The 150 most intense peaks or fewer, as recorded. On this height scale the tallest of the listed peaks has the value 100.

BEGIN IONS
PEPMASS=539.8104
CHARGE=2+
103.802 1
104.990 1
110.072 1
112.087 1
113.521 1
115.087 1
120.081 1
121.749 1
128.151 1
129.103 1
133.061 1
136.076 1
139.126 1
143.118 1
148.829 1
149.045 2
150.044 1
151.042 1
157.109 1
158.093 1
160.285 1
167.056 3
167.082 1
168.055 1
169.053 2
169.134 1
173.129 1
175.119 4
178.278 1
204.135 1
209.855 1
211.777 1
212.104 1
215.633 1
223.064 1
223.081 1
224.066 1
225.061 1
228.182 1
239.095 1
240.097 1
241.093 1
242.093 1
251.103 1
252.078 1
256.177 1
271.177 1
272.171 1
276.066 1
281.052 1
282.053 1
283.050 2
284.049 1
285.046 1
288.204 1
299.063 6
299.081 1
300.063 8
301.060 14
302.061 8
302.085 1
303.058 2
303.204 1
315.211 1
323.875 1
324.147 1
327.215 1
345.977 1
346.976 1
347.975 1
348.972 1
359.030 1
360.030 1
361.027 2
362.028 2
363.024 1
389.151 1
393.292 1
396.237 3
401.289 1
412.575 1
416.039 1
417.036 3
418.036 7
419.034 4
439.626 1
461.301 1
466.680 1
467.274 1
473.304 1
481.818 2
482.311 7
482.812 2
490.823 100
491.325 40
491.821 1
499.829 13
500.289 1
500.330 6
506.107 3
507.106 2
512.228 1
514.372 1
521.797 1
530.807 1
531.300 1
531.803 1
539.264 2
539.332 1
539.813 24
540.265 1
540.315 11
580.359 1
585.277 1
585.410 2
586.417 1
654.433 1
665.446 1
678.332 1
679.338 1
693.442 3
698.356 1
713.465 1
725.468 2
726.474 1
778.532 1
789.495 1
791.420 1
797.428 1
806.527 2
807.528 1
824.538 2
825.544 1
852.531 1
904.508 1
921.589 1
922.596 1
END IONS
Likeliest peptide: unassigned

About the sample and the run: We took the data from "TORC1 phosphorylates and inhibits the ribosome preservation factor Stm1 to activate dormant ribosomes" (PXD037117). Organisms in this study: Saccharomyces cerevisiae and Homo sapiens. Experimental condition: extract: phosphopeptides (Fe(III)-IMAC enrichment). MS instrument: Orbitrap Fusion Lumos.